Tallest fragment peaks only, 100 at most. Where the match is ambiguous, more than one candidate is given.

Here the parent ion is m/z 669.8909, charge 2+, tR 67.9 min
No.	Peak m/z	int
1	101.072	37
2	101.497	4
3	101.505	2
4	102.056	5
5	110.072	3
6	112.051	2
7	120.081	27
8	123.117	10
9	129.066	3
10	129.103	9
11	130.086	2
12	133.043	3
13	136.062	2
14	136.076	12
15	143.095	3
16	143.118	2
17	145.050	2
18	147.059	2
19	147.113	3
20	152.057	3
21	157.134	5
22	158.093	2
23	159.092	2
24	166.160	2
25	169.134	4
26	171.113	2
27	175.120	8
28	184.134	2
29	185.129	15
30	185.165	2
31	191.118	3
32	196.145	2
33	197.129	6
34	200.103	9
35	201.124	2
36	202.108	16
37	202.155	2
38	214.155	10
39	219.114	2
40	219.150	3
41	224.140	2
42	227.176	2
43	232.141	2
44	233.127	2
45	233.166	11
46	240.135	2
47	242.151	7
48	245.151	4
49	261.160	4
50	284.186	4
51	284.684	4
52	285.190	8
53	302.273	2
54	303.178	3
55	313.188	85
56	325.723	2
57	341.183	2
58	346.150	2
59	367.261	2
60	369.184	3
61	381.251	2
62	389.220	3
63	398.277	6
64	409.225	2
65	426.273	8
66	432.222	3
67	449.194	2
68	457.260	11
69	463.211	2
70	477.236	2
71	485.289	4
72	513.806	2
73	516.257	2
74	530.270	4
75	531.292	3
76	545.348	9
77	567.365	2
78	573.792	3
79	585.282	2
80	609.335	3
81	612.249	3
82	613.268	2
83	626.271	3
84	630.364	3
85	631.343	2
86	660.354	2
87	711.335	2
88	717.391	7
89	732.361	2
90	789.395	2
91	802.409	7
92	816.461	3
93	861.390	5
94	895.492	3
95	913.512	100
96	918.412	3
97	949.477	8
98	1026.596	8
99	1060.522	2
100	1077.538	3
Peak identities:
- 101.072: Imm-Q
- 143.118: int LG-CO
- 157.134: a2
- 158.093: y1-NH3
- 169.134: int PV-CO
- 171.113: int LG
- 175.120: y1
- 185.129: b2
- 197.129: int PV
- 200.103: int AQ
- 201.124: int SL
- 214.155: int QI-CO
- 227.176: int LL
- 232.141: y2
- 242.151: int QI
- 285.190: a3
- 313.188: b3
- 398.277: a4
- 426.273: b4
- 457.260: y9^2+
- 513.806: y10^2+
- 545.348: y5
- 717.391: y7
- 816.461: y8
- 913.512: y9
- 1026.596: y10
Suggested sequence: IAQIPVGDSLLGR (99%)
PTMs: none | Molecular formula: C59H103N17O18 | Error: +0.4 ppm | Backbone bonds with an ion: 8 of 12 | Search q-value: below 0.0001 | Species: Ectocarpus siliculosus | Stretches of unproven order: I1-A2, G7-D8, S9-L11
Further peaks fit a co-eluting peptide: FLQFGDVVEQR (2+, m/z 669.35): b2 261.160, y2 303.178, b3 389.220, y3 432.222, y4 531.292, y5 630.364, y7 802.409, y8 949.477, y9 1077.538

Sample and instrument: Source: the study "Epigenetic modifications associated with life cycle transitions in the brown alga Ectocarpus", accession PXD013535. Organism(s): Ectocarpus siliculosus. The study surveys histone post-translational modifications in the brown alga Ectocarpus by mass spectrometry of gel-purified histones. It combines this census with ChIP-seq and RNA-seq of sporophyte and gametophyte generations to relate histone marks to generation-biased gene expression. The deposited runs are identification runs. The sample: strain: Ec32; material: histones from isolated nuclei; extract: acid-extracted histones, SDS-PAGE gel band, protease digest. Digestion was done with trypsin. Spectra from Q Exactive HF-X, fragmentation method HCD.